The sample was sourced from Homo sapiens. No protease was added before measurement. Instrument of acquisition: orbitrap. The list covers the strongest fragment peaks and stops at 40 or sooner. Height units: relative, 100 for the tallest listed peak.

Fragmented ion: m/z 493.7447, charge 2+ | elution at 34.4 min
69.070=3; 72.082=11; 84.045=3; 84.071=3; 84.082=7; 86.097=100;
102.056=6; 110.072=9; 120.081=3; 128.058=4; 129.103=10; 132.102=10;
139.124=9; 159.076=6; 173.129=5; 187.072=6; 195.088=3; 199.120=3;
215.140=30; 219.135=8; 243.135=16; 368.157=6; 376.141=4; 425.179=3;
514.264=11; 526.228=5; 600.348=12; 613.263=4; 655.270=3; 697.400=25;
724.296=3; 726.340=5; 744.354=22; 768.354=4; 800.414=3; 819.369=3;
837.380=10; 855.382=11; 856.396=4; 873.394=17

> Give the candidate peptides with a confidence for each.
IETEHGTSI
Est. probability: 99%
Also possible: none in contention

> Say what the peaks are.
| m/z | ion |
|---|---|
| 132.102 | y1 |
| 219.135 | y2 |
| 514.264 | y5 |
| 744.354 | y7 |
| 873.394 | y8 |
| 243.135 | b2 |
| 768.354 | b7 |
| 855.382 | b8 |
| 726.340 | y7-H2O |
| 837.380 | b8-H2O |
| 215.140 | a2 |
| 159.076 | GT internal |
| 195.088 | HG internal |
| 368.157 | TEH internal |
| 425.179 | TEHG internal |
| 84.045 | immonium E-H2O |
| 86.097 | immonium L/I |
| 102.056 | immonium E |
| 110.072 | immonium H |

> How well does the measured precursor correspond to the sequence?
The theoretical value, m/z 493.7431, yields a relative error of +3.2 ppm.

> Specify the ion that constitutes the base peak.
Peak at m/z 86.097, assigned immonium L/I: the immonium ion of leucine or isoleucine.

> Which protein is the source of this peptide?
Protein FAM185A (FAM185A, Q8N0U4), residues 174 to 182.

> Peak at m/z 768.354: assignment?
That peak, m/z 768.354, is b7: the first 7 residues (IETEHGT), charge 1+.